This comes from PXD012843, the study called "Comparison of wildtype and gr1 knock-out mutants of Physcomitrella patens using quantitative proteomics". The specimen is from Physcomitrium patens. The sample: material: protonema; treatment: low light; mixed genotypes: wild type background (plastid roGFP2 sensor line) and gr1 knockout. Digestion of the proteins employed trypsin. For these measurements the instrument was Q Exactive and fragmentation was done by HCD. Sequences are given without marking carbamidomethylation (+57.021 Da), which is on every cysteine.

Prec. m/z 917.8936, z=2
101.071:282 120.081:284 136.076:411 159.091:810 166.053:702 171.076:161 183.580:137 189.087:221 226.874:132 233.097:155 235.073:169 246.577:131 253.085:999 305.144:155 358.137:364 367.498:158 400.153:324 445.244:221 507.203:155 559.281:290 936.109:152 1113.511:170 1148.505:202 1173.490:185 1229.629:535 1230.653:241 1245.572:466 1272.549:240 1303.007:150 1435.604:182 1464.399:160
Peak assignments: {"253.085": "y2", "159.091": "imm. W", "166.053": "y1", "136.076": "imm. Y", "400.153": "y3", "120.081": "imm. F", "1272.549": "b12", "189.087": "y2-64", "1173.490": "b11", "1435.604": "b13", "235.073": "y2-18"}
Candidate peptides:
- YGWTGGEIGHDVYFSM(+15.99) | 0.85
Modifications: oxidation on M16
Chemical formula: C84H111N19O26S
Bond coverage: 5 of 15
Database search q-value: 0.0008
Protein: 5-methyltetrahydropteroyltriglutamate--homocysteine S-methyltransferase (LOC112277871, A9U0A5)
Organism: Physcomitrium patens
Measured neutral mass: 1833.773 Da
Termini: one end was not made by the enzyme
Order taken from the database: Y1-D11